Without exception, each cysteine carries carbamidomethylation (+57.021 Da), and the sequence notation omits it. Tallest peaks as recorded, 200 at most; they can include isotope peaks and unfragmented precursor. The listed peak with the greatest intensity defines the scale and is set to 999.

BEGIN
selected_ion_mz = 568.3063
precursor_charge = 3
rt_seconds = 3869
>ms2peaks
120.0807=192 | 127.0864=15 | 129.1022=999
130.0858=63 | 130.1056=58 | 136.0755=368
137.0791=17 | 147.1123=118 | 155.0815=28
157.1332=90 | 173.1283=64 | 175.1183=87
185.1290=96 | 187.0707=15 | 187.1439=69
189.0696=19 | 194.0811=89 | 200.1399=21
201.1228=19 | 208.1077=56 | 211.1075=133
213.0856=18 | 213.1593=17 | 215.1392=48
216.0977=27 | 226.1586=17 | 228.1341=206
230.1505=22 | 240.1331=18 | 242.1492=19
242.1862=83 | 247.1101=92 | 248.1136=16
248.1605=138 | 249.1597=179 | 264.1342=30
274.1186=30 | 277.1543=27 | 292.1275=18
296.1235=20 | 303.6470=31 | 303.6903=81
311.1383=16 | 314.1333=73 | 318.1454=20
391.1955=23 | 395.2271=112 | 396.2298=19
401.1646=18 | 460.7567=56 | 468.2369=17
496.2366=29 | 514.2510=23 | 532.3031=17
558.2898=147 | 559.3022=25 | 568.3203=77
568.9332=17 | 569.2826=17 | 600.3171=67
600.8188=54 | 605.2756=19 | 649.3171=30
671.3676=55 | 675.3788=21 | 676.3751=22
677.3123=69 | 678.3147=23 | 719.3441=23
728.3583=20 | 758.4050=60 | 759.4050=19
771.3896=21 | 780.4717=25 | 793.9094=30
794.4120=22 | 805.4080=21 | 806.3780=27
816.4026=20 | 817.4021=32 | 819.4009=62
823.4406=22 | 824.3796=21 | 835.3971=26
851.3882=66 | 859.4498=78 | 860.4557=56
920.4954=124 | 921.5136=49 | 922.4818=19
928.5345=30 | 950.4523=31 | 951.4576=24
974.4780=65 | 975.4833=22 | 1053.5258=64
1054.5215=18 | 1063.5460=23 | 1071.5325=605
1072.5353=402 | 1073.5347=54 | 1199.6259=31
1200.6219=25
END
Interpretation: VQYLKPDTSLYFTK
Certainty: 0.99
Theoretical neutral mass: 1701.8978 Da; Matched intensity: 71%; Bond coverage: 12 of 13; From protein: Putative two-component membrane permease complex subunit SMU_746c (SMU_746c, Q8DUY4); Taxon: Streptococcus mutans; Order not fixed by the main ion series: V1-Q2
Marked peaks: 129.1022 = y(1)-H2O, 1071.5325 = y(9), 1072.5353 = y(9) isotope, 136.0755 = immonium Y, 228.1341 = b(2), 120.0807 = immonium F, 249.1597 = internal YL-CO, 558.2898 = y(4), 248.1605 = y(2), 211.1075 = b(2)-NH3, 147.1123 = y(1), 395.2271 = y(3), 242.1862 = internal LK, 859.4498 = y(7), 314.1333 = internal PDT, 677.3123 = internal PDTSLY, 600.3171 = y(10)++, 974.4780 = y(8), 173.1283 = internal SL-CO, 1053.5258 = y(9)-H2O, 130.0858 = y(1)-NH3, 758.4050 = y(6), 130.1056 = y(1)-H2O isotope, 860.4557 = y(7) isotope, 671.3676 = y(5), 1073.5347 = y(9) 2nd isotope, 600.8188 = y(10)++ isotope, 1199.6259 = y(10), 793.9094 = y(13)-NH3++, 264.1342 = internal QY-CO, 277.1543 = internal YL, 1200.6219 = y(10) isotope, 391.1955 = b(3), 678.3147 = internal PDTSLY isotope, 514.2510 = internal PDTSL, 975.4833 = y(8) isotope, 794.4120 = y(13)-NH3++ isotope, 230.1505 = y(2)-H2O, 200.1399 = a(2), 296.1235 = internal PDT-H2O, 396.2298 = y(3) isotope, 201.1228 = internal SL, 759.4050 = y(6) isotope, 292.1275 = internal QY, 213.0856 = internal PD, 1054.5215 = y(9)-H2O isotope, 401.1646 = internal PDTS, 137.0791 = immonium Y isotope, 311.1383 = internal YF

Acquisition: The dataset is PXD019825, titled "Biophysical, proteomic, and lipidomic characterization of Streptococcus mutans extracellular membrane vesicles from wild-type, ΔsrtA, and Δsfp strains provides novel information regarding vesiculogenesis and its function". Origin (species): Streptococcus mutans serotype C. Experimental condition: material: cytoplasmic membrane; medium: Terleckyj defined medium; genotype: wild type. Digestion protease: trypsin. The measurements were made on Q Exactive HF.